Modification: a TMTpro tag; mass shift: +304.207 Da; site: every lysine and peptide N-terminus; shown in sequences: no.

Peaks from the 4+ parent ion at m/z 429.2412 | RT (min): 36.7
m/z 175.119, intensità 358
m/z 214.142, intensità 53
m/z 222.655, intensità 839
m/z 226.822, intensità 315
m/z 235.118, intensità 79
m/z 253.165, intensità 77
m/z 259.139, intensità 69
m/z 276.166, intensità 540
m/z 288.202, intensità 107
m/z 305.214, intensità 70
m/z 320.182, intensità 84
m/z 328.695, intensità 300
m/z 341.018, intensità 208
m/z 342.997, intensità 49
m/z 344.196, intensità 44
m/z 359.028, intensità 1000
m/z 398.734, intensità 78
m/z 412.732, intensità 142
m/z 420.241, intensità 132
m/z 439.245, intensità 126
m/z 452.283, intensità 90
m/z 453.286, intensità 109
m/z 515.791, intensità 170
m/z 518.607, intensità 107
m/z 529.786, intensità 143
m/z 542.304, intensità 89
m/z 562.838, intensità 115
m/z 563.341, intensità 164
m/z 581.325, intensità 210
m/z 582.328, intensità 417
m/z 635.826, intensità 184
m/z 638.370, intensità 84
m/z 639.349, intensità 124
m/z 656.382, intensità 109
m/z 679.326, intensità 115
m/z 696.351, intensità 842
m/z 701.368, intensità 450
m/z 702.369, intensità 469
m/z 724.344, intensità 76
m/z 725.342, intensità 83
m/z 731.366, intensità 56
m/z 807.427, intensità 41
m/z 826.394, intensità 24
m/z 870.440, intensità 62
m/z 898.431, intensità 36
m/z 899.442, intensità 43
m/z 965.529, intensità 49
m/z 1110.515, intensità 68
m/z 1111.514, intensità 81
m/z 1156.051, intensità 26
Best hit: DRFTPHPDLRR - 0.95
PTMs: only the fixed ones; Precursor mass error: -2.2 ppm; Intensity explained: 28%; Neutral mass: 1712.936 Da; Residues the ladder does not order: R2-T4, P5-H6, P7-D8, L9-R10
What each peak is:
222.655 y3++
175.119 y1+
328.695 y5++
635.826 b8++
529.786 b6++
412.732 b4++
420.241 b1+
656.382 y5+
542.304 y4-NH3+
638.370 y5-H2O+
320.182 y5-NH3++
305.214 cleaved tag
214.142 y3-NH3++
807.427 b4-NH3+

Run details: Protease for the digest: trypsin. Recorded on Orbitrap Fusion Lumos.